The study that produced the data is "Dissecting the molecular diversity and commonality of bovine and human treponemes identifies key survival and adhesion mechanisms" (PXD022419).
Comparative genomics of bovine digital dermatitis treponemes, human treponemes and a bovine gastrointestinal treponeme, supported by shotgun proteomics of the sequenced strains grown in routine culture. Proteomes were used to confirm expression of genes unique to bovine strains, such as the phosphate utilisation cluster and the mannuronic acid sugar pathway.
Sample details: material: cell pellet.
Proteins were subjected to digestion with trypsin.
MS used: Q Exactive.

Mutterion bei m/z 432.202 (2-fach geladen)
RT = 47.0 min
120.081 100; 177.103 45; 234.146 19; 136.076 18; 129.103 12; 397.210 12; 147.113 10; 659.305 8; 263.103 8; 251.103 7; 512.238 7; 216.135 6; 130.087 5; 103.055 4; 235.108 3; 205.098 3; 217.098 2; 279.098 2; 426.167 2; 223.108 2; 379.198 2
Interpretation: GFFDYSK (99%)
Modifications: none | Intensity explained: 98% | Backbone bonds with an ion: 5 of 6 | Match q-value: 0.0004 | Observed mass: 862.389 Da | Order not shown by the fragments: G1-F2
Fragment assignments:
147.11 → y1 +K
234.15 → y2 +S
397.21 → y3 +Y
512.24 → y4 +D
659.31 → y5 +F
205.10 → b2 +GF
129.10 → y1-H2O
130.09 → y1-NH3
216.14 → y2-H2O
379.20 → y3-H2O
177.10 → a2
223.11 → int(YS-CO)
235.11 → int(FD-CO)
251.10 → int(YS)
263.10 → int(FD)
279.10 → int(DY)
426.17 → int(FDY)
120.08 → immonium F
136.08 → immonium Y